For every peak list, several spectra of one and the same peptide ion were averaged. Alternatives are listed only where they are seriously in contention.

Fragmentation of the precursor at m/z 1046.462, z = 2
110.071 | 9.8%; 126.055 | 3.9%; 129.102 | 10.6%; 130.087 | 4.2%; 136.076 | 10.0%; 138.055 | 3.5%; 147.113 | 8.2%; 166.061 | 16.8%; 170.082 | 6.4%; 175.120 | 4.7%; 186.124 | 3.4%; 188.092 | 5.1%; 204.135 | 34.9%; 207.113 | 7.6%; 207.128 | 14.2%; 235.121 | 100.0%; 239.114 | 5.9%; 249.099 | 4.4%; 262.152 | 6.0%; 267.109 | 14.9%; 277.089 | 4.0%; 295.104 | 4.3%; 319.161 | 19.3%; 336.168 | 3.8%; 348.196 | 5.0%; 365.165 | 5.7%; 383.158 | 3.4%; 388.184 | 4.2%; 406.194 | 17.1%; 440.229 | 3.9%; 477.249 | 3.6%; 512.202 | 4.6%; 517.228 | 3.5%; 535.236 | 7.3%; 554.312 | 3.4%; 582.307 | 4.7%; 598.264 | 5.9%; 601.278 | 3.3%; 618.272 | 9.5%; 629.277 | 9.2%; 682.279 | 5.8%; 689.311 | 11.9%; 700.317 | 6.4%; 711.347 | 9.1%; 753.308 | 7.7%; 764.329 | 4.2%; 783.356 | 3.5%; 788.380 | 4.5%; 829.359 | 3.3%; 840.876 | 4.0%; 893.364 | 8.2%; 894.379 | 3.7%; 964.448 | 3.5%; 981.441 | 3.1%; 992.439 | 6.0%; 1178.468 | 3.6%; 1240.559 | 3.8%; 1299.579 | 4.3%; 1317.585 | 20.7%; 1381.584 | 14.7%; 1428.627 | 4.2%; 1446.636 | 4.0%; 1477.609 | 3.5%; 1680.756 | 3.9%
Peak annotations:
147.113  y1+
204.135  y2+
319.161  y3+
406.194  y4+
535.236  y5+
682.279  y6+
753.308  y7+
1381.584  y13+
348.196  b3+
582.307  b5+
711.347  b6+
1240.559  b11+
129.102  y1-H2O+
130.087  y1-NH3+
186.124  y2-H2O+
388.184  y4-H2O+
517.228  y5-H2O+
618.272  y6-CH4SO+
689.311  y7-CH4SO+
788.380  y8-CH4SO+
1317.585  y13-CH4SO+
1446.636  y14-CH4SO+
1680.756  y16-CH4SO+
964.448  b9-H2O+
207.113  a2+
554.312  a5+
477.249  int. IPHE
629.277  int. PSSEEV
110.071  immonium H
136.076  immonium Y
Peptide call: YAIPHEPSSEEVAM(+15.99)ESN(+0.98)GK [0.99]
Monoisotopic mass: 2090.9103 Da
Backbone bonds with an ion: 11 of 18
Protein match: Formate dehydrogenase-O major subunit (fdoG, P32176)
Location: 682-700
Organism: Escherichia coli
Residues the ladder does not order: Y1-I3, P4-H5, P7-E11

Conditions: Sample source (organism): Escherichia coli. Fragmentation type: HCD.